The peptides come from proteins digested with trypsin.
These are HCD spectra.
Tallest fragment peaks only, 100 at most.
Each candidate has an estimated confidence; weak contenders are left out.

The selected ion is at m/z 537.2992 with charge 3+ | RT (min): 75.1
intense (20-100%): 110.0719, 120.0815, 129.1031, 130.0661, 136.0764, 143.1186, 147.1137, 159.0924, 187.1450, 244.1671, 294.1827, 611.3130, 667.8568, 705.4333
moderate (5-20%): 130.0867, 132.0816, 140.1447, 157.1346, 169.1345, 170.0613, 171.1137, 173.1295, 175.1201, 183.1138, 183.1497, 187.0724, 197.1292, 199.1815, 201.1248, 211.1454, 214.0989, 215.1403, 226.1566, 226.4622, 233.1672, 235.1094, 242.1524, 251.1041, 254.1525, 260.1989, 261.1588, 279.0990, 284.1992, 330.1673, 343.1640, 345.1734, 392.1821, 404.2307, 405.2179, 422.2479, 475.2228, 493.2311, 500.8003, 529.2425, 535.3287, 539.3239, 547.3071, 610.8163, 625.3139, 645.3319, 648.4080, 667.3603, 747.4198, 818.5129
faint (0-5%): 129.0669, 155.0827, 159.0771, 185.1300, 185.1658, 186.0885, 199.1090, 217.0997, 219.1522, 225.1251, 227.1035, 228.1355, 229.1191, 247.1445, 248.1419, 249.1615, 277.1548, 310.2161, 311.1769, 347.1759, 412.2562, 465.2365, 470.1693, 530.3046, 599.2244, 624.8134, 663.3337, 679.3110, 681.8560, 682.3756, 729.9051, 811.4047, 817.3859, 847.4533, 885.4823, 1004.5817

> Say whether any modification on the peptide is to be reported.
None to report.

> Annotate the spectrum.
y1+ +K at 147.1137; y2+ +F at 294.1827; y4+ +IQ at 535.3287; y5+ +L at 648.4080; y6+ +G at 705.4333; y7+ +I at 818.5129; y9+ +GE at 1004.5817; b2+ +TI at 215.1403; b3+ +D at 330.1673; b4+ +Y at 493.2311; b6+ +LG at 663.3337; y1-H2O+ at 129.1031; y1-NH3+ at 130.0867; y2-NH3+ at 277.1548; y3-H2O+ at 404.2307; y3-NH3+ at 405.2179; b2-H2O+ at 197.1292; b4-H2O+ at 475.2228; b6-H2O+ at 645.3319; a2+ at 187.1450; a4+ at 465.2365; internal-IGL at 284.1992; internal-IDY at 392.1821; internal-GLIQ at 412.2562; immonium F at 120.0815; immonium Y at 136.0764

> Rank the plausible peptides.
TIDYLGEIGLIQFK
Confidence: 99%
Other possibilities: none